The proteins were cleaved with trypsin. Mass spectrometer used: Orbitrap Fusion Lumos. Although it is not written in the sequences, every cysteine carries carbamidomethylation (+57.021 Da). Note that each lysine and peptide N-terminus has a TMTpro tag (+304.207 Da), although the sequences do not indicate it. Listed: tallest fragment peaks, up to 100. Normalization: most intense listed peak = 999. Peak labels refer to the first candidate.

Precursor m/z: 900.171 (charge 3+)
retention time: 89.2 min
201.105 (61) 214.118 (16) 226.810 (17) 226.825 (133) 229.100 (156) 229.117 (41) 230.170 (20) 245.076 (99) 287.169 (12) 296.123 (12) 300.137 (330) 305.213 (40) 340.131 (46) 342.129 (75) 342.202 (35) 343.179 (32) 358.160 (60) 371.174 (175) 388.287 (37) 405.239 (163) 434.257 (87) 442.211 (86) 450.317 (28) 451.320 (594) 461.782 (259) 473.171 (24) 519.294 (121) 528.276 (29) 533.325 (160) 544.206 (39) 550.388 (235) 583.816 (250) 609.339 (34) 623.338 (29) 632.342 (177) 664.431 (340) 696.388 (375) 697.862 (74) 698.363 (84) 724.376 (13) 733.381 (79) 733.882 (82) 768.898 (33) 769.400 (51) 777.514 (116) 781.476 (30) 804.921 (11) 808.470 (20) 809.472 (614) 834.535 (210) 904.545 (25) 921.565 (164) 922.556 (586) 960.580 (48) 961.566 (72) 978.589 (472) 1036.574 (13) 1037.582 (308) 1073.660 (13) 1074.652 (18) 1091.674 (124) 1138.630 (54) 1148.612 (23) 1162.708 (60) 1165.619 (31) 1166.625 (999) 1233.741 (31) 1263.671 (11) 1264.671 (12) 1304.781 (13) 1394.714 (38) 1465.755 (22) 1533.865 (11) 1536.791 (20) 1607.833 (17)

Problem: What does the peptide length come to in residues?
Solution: 20 residues in total.

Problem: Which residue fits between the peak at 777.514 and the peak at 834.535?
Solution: Gap 57.021: glycine (G), residue mass 57.021.

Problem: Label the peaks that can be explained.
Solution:
- 451.320: y1
- 550.388: y2
- 664.431: y3
- 777.514: y4
- 834.535: y5
- 921.565: y6
- 978.589: y7
- 1091.674: y8
- 1162.708: y9
- 1233.741: y10
- 1304.781: y11
- 434.257: b1
- 533.325: b2
- 696.388: b3
- 809.472: b4
- 922.556: b5
- 1037.582: b6
- 1166.625: b7
- 1263.671: b8
- 1394.714: b9
- 1465.755: b10
- 1536.791: b11
- 1607.833: b12
- 960.580: y7-H2O
- 961.566: y7-NH3
- 1073.660: y8-H2O
- 1074.652: y8-NH3
- 904.545: b5-H2O
- 1148.612: b7-H2O
- 781.476: a4
- 1138.630: a7
- 201.105: internal-PM-CO
- 214.118: internal-NV
- 229.100: internal-PM
- 229.117: internal-ID
- 245.076: internal-DE
- 300.137: internal-PMA
- 342.129: internal-DEP
- 342.202: internal-LID
- 358.160: internal-IDE
- 371.174: internal-PMAA
- 442.211: internal-PMAAA
- 473.171: internal-DEPM
- 305.213: intact tag
- 1264.671: b8 M+1

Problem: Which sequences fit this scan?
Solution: EVYLIDEPMAAAIGSGLNVK 99%

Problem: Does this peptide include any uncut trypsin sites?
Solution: No.